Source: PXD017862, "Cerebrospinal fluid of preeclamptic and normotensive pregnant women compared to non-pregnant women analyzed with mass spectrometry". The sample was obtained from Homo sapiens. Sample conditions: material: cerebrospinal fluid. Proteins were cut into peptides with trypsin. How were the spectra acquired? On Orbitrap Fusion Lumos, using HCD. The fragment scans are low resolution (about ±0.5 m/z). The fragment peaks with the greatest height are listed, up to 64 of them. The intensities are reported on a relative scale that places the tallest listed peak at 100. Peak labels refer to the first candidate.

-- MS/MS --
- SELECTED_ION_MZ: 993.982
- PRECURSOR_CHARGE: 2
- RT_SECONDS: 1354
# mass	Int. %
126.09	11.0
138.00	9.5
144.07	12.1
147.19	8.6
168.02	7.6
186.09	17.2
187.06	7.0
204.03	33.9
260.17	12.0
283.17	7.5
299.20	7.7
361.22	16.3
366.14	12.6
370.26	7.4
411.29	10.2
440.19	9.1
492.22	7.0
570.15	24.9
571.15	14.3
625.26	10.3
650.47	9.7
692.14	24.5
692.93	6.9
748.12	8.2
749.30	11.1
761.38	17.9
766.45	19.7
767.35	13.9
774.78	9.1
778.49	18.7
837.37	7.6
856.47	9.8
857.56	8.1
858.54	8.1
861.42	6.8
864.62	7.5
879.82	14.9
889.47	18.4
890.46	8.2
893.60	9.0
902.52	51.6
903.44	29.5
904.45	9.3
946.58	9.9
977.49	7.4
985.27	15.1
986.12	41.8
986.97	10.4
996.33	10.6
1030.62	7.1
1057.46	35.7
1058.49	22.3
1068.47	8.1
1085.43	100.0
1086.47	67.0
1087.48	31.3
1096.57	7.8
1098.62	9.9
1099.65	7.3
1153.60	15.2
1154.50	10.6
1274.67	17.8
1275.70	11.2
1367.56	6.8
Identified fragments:
1085.43  b(10)
1086.47  b(10) iso1
902.52  y(8)
903.44  y(8) iso1
692.14  y(12)++
889.47  b(8)
761.38  b(7)
361.22  b(4) or y(3)
985.27  precursor-H2O++
260.17  y(2)
1098.62  y(10)
147.19  y(1)
890.46  b(8) iso1
1068.47  b(10)-NH3
864.62  b(16)++
1099.65  y(10) iso1
492.22  y(4)
1367.56  b(13)
861.42  a(8)
Top hit: SGQ[+0.9840]SEDRQPVPGQQMTLK - fairly high
Modified residues: deamidation on Q3
Elemental formula: C81H135N25O31S
Theoretical neutral mass: 1985.9477 Da
Explained intensity: 41%
Backbone bonds with an ion: 8 of 17
From protein: Complement C3 (C3, P01024)
Protein positions: 567-584
Protein's organism: Homo sapiens